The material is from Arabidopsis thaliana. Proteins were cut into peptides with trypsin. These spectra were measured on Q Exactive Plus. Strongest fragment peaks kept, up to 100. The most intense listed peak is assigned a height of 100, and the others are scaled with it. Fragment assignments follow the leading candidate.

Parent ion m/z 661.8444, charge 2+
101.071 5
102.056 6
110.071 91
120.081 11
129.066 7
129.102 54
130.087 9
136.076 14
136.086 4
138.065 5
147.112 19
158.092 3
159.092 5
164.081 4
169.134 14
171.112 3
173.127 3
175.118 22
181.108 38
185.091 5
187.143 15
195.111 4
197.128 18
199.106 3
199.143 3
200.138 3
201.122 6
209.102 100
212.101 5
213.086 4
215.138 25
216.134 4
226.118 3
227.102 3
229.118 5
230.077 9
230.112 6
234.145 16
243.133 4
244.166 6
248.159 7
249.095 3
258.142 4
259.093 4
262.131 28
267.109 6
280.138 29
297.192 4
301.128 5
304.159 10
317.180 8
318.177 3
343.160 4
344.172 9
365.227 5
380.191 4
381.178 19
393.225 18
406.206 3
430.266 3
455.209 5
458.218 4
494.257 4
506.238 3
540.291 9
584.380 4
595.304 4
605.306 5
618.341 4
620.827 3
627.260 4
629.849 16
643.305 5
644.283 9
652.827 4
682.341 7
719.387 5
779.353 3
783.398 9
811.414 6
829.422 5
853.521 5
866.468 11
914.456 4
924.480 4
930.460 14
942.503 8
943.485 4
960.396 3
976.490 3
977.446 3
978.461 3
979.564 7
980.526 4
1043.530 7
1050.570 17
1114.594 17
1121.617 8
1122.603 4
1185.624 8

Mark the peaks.
ion	m/z
b(2)	209.102
H immonium	110.071
y(1)-H2O	129.102
a(2)	181.108
b(3)	280.138
b(3)-H2O	262.131
internal TI	215.138
y(1)	147.112
y(3)	381.178
internal TI-H2O	197.128
b(4)	393.225
y(10)	1114.594
y(2)	234.145
internal TI-CO	187.143
y(8)	930.460
F immonium	120.081
y(1)-NH3	130.087
y(7)	783.398
b(5)	540.291
y(11)	1185.624
y(3)-CH4SO	317.180
y(11)-CH4SO	1121.617
b(9)	942.503
y(6)	682.341
y(9)	1043.530
b(8)-H2O	811.414
y(7)-CH4SO	719.387
a(4)	365.227
b(8)	829.422
y(4)	494.257
p-H2O^2	652.827
b(9)-H2O	924.480
y(2)-H2O	216.134
y(5)	595.304
y(6)-CH4SO	618.341
y(4)-CH4SO	430.266
b(8)-H2O^2	406.206

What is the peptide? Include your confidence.
HAALFTSTIM(ox)SK [0.99]

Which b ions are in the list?
b2, b3, b4, b5, b8 and b9.